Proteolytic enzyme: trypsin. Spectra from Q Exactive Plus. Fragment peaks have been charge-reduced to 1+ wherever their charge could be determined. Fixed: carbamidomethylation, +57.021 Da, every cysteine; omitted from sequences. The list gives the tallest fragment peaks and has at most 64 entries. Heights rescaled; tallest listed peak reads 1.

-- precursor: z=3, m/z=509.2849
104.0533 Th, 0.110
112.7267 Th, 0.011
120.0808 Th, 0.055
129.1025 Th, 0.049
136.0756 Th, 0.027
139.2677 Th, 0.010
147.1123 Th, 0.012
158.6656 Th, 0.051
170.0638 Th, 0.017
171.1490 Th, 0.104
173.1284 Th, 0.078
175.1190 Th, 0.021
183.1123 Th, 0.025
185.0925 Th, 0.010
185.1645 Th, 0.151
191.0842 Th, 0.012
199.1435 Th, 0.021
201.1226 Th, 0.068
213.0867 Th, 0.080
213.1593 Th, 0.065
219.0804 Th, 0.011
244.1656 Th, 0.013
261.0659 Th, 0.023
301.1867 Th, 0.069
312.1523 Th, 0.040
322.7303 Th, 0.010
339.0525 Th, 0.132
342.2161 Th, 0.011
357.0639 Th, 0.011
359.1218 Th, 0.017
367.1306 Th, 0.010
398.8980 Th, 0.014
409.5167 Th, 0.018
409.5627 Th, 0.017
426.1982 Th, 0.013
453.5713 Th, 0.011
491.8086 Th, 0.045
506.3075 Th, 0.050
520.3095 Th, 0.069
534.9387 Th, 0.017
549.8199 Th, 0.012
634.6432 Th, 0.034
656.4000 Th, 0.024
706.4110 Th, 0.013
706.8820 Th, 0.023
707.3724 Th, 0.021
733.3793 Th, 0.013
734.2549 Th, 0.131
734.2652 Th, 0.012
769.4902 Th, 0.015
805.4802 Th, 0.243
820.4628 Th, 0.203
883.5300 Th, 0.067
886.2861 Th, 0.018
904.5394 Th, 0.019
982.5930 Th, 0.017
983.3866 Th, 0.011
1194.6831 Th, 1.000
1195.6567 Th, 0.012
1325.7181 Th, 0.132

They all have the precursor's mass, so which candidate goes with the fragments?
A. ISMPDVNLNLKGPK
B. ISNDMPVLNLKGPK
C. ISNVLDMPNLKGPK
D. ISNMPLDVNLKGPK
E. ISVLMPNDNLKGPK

A (ISMPDVNLNLKGPK).

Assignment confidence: firm
Fragment matches: y(1) at 147.1123; y(2) at 244.1656; y(3) at 301.1867; y(6) at 656.4000; y(7) at 769.4902; y(8) at 883.5300; y(9) at 982.5930; y(9)++ at 491.8086; y(11) at 1194.6831; y(11)+++ at 398.8980; y(12) at 1325.7181; y(13)++ at 706.8820; b(2) at 201.1226; y(1)-H2O at 129.1025; b(2)-H2O at 183.1123; a(2) at 173.1284; internal PD-CO at 185.0925; internal SM-CO at 191.0842; internal PD at 213.0867; internal SM at 219.0804; internal PDV at 312.1523; internal PDVN at 426.1982; immonium M at 104.0533